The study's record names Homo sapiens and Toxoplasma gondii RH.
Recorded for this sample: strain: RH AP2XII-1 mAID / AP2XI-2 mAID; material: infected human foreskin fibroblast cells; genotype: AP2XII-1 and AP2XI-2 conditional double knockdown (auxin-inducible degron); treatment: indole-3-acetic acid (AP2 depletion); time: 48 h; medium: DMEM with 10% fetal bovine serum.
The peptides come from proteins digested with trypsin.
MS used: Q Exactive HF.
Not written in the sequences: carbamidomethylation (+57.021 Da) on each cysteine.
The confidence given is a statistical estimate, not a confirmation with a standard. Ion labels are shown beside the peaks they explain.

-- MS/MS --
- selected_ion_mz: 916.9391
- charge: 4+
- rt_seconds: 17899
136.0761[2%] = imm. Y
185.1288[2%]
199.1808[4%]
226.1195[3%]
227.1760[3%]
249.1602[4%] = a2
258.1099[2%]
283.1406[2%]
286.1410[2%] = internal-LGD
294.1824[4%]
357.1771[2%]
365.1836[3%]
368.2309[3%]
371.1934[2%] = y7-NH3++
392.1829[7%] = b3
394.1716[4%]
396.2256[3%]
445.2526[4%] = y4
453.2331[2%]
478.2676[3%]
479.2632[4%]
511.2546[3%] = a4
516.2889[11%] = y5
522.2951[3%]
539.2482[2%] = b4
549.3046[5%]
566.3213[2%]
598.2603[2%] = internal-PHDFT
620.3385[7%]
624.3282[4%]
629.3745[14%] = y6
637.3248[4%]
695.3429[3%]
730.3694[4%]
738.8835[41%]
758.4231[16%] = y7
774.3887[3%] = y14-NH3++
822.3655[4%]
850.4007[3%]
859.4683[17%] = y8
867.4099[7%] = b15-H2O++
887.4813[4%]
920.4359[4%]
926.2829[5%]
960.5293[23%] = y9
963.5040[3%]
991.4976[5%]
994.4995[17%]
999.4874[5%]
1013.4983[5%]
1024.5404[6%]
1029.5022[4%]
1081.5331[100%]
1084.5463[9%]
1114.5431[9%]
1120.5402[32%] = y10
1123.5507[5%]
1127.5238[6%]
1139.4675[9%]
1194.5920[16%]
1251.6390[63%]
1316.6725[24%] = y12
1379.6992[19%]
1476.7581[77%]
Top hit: LYDFLGDSWGLLM[Oxidation]SHPHDFTPVCTTELAQAAR (prob. 90%)
Theoretical neutral mass: 3663.7126 Da
Precursor error: +4.0 ppm
Matched intensity: 26%
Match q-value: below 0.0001
Residues the ladder does not order: L1-D3, L5-T20, P21-V22, Q29-R32